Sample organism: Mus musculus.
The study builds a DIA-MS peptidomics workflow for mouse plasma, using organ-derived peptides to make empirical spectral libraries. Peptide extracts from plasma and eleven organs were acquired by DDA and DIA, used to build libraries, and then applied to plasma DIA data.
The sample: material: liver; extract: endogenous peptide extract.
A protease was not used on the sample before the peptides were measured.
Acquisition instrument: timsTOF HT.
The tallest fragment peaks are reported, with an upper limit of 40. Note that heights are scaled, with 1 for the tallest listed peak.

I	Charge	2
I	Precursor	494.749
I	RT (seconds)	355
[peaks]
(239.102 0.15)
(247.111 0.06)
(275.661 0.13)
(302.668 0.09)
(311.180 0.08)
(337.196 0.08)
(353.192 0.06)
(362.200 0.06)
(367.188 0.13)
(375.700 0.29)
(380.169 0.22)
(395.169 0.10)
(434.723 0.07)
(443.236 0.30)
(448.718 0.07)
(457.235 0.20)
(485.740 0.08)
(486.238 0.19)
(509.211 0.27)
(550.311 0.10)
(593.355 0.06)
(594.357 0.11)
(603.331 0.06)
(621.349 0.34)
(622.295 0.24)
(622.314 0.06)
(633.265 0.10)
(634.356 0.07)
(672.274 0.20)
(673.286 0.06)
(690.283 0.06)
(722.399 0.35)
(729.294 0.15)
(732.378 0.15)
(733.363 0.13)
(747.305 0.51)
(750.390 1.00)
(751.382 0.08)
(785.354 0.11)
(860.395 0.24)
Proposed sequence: KIGGHGAEYG, probability 99%
Molecular formula: C43H65N13O14
Calculated monoisotopic mass: 987.4774 Da
Cleavages seen: 8 of 9
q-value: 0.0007
Neutral mass: 987.483 Da
Ions assigned: 750.39 b(8)+; 747.31 y(8)+; 722.40 a(8)+; 621.35 b(7)+; 375.70 b(8)++; 860.40 y(9)+; 672.27 y(7)-H2O+; 457.24 b(9)++; 486.24 parent-NH3++; 239.10 y(2)+; 732.38 b(8)-H2O+; 729.29 y(8)-H2O+; 367.19 b(8)-NH3++; 733.36 b(8)-NH3+; 275.66 b(6)++; 633.27 y(6)+; 395.17 internal HGAE; 550.31 b(6)+; 302.67 b(7)-NH3++; 485.74 parent-H2O++; 311.18 b(7)++; 448.72 b(9)-NH3++; 593.36 a(7)+; 690.28 y(7)+; 603.33 b(7)-H2O+